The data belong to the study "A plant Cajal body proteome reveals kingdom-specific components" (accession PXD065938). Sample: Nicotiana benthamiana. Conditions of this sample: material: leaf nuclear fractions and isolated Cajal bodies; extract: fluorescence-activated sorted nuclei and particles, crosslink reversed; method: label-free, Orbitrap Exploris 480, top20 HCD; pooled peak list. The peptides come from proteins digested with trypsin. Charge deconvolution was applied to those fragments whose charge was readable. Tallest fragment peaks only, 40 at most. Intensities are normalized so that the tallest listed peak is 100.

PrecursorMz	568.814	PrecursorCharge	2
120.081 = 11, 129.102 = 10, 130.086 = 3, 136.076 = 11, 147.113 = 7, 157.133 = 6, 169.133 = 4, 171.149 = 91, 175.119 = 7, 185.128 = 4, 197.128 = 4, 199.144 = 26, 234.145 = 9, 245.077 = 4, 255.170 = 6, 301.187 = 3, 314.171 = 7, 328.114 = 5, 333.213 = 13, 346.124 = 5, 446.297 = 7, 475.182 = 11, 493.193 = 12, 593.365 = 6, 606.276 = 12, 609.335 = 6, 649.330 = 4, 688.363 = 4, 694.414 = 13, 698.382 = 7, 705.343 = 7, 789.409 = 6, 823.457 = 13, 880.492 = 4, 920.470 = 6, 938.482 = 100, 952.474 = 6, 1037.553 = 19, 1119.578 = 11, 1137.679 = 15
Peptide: VVDETFIVSK - confident, 99%
PTMs: none
Intensity explained: 73%
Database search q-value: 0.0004
Neutral mass: 1135.613 Da
Order not shown by the fragments: none
What each peak is: 147.113 y(1) | 234.145 y(2) | 333.213 y(3) | 446.297 y(4) | 593.365 y(5) | 694.414 y(6) | 823.457 y(7) | 938.482 y(8) | 1037.553 y(9) | 199.144 b(2) | 314.171 b(3) | 129.102 y(1)-H2O | 130.086 y(1)-NH3 | 920.470 y(8)-H2O | 171.149 a(2) | 245.077 int. DE | 328.114 int. DET-H2O | 346.124 int. DET | 493.193 int. DETF | 120.081 imm F